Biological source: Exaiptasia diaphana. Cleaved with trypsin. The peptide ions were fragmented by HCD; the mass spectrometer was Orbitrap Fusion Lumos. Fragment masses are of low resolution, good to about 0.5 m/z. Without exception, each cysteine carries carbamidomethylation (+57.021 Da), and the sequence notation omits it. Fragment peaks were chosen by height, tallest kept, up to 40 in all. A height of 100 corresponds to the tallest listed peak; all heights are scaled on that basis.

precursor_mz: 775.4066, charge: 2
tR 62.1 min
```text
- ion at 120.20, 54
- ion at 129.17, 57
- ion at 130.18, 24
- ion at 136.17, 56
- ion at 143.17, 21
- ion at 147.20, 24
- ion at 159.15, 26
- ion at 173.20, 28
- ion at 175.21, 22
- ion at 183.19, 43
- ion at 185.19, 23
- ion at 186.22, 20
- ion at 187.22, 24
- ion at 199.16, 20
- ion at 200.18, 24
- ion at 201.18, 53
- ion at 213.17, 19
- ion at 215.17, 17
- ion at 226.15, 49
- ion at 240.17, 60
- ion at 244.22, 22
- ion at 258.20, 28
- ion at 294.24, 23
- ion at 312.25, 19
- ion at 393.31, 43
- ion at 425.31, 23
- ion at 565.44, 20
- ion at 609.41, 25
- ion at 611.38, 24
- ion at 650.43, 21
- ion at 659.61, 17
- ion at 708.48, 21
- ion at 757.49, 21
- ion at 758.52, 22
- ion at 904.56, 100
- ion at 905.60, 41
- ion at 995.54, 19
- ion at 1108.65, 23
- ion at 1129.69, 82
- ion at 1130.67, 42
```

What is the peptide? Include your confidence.
VTGYPQPVVEWFK - 99%

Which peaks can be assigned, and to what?
| m/z | ion |
|---|---|
| 120.20 | imm. F |
| 129.17 | y1-H2O |
| 136.17 | imm. Y |
| 147.20 | y1 |
| 159.15 | imm. W |
| 173.20 | a2 |
| 183.19 | b2-H2O |
| 201.18 | b2 |
| 240.17 | b3-H2O |
| 258.20 | b3 |
| 294.24 | y2 |
| 393.31 | a4 |
| 565.44 | y9++ |
| 609.41 | y4 |
| 708.48 | y5 |
| 904.56 | y7 |
| 905.60 | y7 isotope |
| 1129.69 | y9 |
| 1130.67 | y9 isotope |

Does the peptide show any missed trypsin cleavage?
None.

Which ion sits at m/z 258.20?
Ion: b3. m/z: 258.20. Corresponds to the first 3 residues (VTG), charge 1+.